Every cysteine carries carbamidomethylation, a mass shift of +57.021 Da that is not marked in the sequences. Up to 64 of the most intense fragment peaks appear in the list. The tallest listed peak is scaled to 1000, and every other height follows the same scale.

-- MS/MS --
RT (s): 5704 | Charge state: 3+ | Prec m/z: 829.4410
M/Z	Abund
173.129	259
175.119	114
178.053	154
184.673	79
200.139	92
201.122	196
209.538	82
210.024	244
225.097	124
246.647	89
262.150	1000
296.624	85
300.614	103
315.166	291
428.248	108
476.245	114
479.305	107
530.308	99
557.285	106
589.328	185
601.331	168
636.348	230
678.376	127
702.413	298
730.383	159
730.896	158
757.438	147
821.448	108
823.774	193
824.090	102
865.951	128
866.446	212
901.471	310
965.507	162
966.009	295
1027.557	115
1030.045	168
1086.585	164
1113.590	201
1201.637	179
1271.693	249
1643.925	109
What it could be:
#1 SLNLEKAGVDTSPDTQKILVDSR - high
Theoretical neutral mass: 2485.3024 Da
Precursor mass error: -0.5 ppm
Protein: Thioredoxin reductase 2, mitochondrial (TXNRD2, Q9NNW7)
Protein's organism: Homo sapiens
Observed mass: 2485.301 Da
Residues the ladder does not order: S1-L2, G8-D10, T11-S12, P13-D14, T15-K17, V20-D21
Peaks accounted for: a2 = 173.13 | y1 = 175.12 | internal-KA = 200.14 | b2 = 201.12 | y2 = 262.15 | b3 = 315.17 | b4 = 428.25 | y4 = 476.25 | y9++ = 530.31 | b5 = 557.29 | y5 = 589.33 | y11++ = 636.35 | y6 = 702.41 | y13++ = 730.38 | prec-NH3+++ = 823.77 | y16++ = 865.95 | y16++ isotope = 866.45 | y17++ = 901.47 | y18++ = 965.51 | y18++ isotope = 966.01 | y19++ = 1030.05 | y20++ = 1086.59 | y11 = 1271.69

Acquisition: The study's record names Homo sapiens and Mus musculus. Proteolytic enzyme: trypsin. Instrument | Q Exactive.